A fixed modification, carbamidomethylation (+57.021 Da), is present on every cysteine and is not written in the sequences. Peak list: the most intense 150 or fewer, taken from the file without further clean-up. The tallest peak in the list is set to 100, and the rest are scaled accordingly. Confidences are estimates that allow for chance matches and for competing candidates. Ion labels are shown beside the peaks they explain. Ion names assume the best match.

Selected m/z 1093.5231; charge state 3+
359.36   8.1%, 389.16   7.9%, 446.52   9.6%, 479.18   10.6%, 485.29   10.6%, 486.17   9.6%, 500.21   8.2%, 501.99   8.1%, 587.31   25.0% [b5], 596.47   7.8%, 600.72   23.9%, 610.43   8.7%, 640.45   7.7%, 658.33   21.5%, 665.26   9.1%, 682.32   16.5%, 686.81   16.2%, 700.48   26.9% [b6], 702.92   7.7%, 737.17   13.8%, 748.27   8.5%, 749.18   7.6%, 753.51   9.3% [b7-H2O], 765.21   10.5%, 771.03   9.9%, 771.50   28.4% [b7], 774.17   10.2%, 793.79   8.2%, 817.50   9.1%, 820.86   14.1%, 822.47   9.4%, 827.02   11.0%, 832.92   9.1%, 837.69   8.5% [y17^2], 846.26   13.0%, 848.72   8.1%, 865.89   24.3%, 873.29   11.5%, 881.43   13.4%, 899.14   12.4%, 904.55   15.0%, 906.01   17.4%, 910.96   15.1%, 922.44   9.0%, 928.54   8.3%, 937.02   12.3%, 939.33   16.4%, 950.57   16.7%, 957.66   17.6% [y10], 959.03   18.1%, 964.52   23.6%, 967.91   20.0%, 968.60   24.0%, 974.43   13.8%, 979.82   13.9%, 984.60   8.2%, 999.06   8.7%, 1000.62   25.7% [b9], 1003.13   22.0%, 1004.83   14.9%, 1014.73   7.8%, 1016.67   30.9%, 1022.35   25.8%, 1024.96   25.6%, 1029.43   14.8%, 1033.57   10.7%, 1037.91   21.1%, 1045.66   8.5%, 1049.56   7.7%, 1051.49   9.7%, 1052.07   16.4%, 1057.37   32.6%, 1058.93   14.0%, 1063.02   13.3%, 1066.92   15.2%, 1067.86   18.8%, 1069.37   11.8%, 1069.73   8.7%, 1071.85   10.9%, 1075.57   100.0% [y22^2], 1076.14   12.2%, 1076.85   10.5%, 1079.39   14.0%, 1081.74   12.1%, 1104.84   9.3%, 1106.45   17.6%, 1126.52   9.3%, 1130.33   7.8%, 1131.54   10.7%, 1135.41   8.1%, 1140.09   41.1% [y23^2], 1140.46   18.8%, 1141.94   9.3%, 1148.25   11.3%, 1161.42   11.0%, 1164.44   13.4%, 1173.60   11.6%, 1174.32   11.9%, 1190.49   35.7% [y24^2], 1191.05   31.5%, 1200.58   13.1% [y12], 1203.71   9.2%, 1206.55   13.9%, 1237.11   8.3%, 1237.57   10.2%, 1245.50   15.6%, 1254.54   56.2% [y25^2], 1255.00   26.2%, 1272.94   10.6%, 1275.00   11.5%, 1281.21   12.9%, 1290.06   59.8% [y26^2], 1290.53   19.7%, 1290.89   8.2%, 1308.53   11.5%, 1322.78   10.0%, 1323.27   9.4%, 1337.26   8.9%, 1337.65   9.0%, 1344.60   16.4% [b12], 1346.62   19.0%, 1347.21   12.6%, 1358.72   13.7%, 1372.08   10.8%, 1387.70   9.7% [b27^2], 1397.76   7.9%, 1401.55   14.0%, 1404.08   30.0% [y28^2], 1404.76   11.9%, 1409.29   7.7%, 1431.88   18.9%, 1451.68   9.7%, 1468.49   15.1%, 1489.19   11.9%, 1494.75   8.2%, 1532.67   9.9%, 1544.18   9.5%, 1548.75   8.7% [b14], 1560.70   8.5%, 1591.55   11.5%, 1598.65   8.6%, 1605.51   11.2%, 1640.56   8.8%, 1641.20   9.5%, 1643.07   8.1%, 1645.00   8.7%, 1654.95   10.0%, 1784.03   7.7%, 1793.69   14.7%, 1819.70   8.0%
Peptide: TLQEDLAQTETNGFGSTIGDSRPLANGAMAGR (99%)
Explained intensity: 23%; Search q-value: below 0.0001; Protein: Uncharacterized protein (AB1Y20_009231, A0AB34K1I4); Location: 405-436; Species: Prymnesium parvum; Stretches of unproven order: T1-E4, T11-N12, G13-F14, S16-D20, S21-R22, P23-G27, A28-R32

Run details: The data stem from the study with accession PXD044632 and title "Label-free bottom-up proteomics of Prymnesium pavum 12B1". organism=Prymnesium parvum. The sample: strain: 12B1; material: lyophilized cell pellet; extract: tryptic peptides (urea/SDS lysate). The protease here was trypsin. Spectra from Orbitrap Fusion, fragmentation method CID. Expect fragment mass errors of up to 0.5 m/z.